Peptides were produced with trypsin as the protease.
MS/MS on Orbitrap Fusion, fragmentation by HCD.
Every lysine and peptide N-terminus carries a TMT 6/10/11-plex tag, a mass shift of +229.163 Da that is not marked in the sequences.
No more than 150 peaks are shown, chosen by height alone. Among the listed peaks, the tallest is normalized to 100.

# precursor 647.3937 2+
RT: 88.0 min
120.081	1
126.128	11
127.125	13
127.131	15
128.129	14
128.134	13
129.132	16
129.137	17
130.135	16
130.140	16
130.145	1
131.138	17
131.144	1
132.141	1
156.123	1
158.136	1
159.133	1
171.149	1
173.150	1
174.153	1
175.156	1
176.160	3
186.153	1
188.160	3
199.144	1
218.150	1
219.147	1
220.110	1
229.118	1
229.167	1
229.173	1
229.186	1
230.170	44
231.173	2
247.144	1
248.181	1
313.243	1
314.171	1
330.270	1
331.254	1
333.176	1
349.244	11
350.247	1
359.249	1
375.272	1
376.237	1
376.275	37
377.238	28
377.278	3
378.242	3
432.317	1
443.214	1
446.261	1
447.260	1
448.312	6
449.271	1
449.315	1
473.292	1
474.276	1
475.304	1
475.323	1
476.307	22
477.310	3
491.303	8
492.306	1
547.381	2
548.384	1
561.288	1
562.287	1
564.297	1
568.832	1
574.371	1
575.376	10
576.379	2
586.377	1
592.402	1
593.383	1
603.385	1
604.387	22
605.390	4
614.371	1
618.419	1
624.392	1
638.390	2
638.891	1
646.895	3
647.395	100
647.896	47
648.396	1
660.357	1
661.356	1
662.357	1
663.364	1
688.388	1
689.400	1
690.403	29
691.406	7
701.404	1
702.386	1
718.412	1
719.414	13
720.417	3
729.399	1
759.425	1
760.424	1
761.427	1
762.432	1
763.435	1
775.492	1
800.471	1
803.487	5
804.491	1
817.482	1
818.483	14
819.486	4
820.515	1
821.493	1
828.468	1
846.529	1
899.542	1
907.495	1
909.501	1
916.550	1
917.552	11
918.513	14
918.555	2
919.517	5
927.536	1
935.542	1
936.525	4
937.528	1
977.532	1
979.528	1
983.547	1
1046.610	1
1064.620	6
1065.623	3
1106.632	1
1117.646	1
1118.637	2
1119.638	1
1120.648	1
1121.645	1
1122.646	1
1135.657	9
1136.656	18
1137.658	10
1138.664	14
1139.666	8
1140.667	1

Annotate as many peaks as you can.
376.275 is y1 +K, 491.303 is y2 +D, 604.387 is y3 +L, 719.414 is y4 +D, 818.483 is y5 +V, 917.552 is y6 +V, 377.238 is b1 +F, 476.307 is b2 +V, 575.376 is b3 +V, 690.403 is b4 +D, 803.487 is b5 +L, 918.513 is b6 +D, 359.249 is y1-NH3, 473.292 is y2-H2O, 474.276 is y2-NH3, 586.377 is y3-H2O, 701.404 is y4-H2O, 702.386 is y4-NH3, 800.471 is y5-H2O, 899.542 is y6-H2O, 349.244 is a1, 448.312 is a2, 547.381 is a3, 775.492 is a5, 638.390 is p-H2O^2+, 647.395 is p^2+, 171.149 is int. VV-CO, 199.144 is int. VV, 229.118 is int. DL, 314.171 is int. VVD, 443.214 is int. VDLD, 120.081 is immonium F, 230.170 is cleaved tag, 126.128 is reporter, 127.125 is reporter, 127.131 is reporter, 128.129 is reporter, 128.134 is reporter, 129.132 is reporter, 129.137 is reporter, 130.135 is reporter, 130.140 is reporter, 130.145 is reporter, 131.138 is reporter, 131.144 is reporter, 132.141 is reporter isotope, 231.173 is cleaved tag isotope, 350.247 is a1 isotope, 377.278 is y1 isotope, 378.242 is b1 isotope, 449.315 is a2 isotope, 477.310 is b2 isotope, 492.306 is y2 isotope, 548.384 is a3 isotope, 576.379 is b3 isotope, 605.390 is y3 isotope, 638.891 is p-H2O^2+ isotope, 647.896 is p^2+ isotope, 648.396 is p^2+ 2nd isotope, 691.406 is b4 isotope, 720.417 is y4 isotope, 804.491 is b5 isotope, 819.486 is y5 isotope, 918.555 is y6 isotope, 919.517 is b6 isotope

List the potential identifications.
FVVDLDK, probability 0.99